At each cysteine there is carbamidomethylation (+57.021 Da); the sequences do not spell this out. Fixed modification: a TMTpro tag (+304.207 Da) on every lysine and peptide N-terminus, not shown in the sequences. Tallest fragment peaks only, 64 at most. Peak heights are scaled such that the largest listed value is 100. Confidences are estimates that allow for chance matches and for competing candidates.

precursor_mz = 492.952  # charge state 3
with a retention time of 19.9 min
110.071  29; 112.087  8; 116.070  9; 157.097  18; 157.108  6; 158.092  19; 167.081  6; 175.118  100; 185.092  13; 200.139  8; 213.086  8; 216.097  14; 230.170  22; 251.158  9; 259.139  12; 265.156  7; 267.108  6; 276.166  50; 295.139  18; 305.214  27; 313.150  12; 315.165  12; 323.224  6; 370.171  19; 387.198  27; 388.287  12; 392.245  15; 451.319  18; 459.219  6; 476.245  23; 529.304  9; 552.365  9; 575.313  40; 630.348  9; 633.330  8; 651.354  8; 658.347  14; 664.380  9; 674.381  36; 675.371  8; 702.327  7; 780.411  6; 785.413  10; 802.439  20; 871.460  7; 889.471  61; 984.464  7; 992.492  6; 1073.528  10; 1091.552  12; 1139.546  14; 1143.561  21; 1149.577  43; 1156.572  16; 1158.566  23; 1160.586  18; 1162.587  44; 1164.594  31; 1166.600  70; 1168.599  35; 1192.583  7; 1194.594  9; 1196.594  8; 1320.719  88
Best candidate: SHEKPDR 95%
Modified residues: only the fixed ones; Formula: C51[13C]14H107N15[15N]4O19; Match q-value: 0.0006; Species: Mus musculus; Measured neutral mass: 1475.834 Da
What each peak is: 110.071 is immonium H; 112.087 is immonium R-NH3; 157.108 is y1-H2O+; 158.092 is y1-NH3+; 175.118 is y1+; 265.156 is b2++; 305.214 is intact tag; 370.171 is y3-NH3+; 387.198 is y3+; 392.245 is b1+; 529.304 is b2+; 630.348 is a3+; 658.347 is b3+

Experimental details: The sample was prepared from Mus musculus. Recorded for this sample: material: chondrocytes; extract: total protein (unenriched); fraction: 12. Enzymatic digestion was performed using trypsin. The peptides were measured on Orbitrap Fusion Lumos.